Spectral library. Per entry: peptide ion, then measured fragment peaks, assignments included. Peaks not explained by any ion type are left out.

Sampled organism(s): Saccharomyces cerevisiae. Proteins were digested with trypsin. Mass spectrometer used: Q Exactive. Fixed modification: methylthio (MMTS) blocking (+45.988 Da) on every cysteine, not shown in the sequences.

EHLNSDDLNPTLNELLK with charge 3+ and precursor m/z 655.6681
  147.112 273 <y1>
  171.113 170 <int PT-CO>
  187.143 82 <y3(2+)>
  199.107 91 <int PT>
  201.123 438 <int DL-CO>
  215.139 73 <int TL>
  228.134 78 <int LN>
  229.117 73 <int DL>
  244.091 96 <int NE>
  249.098 205 <b2-H2O>
  251.151 64 <int HL>
  260.197 55 <y2>
  267.108 296 <b2>
  357.176 65 <int LNE>
  362.181 104 <b3-H2O>
  380.191 262 <b3>
  464.278 226 <y8(2+)>
  494.234 54 <b4>
  555.272 94 <int PTLNE>
  616.364 167 <y5>
  668.356 82 <int PTLNEL>
  696.287 84 <b6>
  729.453 325 <y6>
  793.309 409 <b7-H2O>
  811.318 808 <b7>
  830.498 302 <y7>
  896.403 74 <a8>
  906.381 70 <b8-H2O>
  909.536 174 <y8-H2O>
  924.403 296 <b8>
  927.548 999 <y8>
  1038.440 102 <b9>
Confidence: confident

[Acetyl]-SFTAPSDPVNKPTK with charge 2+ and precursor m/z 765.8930
  120.081 291 <imm(F)>
  129.102 108 <y1-H2O>
  145.096 38 <int TA-CO>
  147.112 60 <y1>
  155.081 27 <int TA-H2O>
  173.091 50 <int TA>
  185.091 27 <int PS>
  243.145 41 <int NK>
  256.128 36 <int APS>
  259.107 256 <b2-H2O>
  277.117 58 <b2>
  300.118 108 <int PSD>
  345.212 120 <y3>
  360.154 999 <b3-H2O>
  378.165 163 <b3>
  431.191 278 <b4-H2O>
  439.264 131 <int PVNK>
  473.309 37 <y4>
  496.239 33 <int PSDPV>
  541.795 236 <y10(2+)>
  587.348 40 <y5>
  783.470 573 <y7>
  1065.552 47 <y10-NH3>
  1082.580 852 <y10>
  1153.611 122 <y11>
Confidence: confident

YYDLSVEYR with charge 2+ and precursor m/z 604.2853
  84.045 27 <imm(E-H2O)>
  86.097 579 <imm(L/I)>
  102.055 31 <imm(E)>
  136.075 999 <imm(Y)>
  175.118 126 <y1>
  201.123 20 <int LS>
  229.117 16 <int DL>
  299.138 465 <a2>
  321.155 18 <y2-NH3>
  327.132 63 <b2>
  338.181 162 <y2>
  442.158 132 <b3>
  566.288 58 <y4>
  653.322 244 <y5>
  766.403 182 <y6>
  881.432 547 <y7>
  1044.499 101 <y8>
Confidence: confident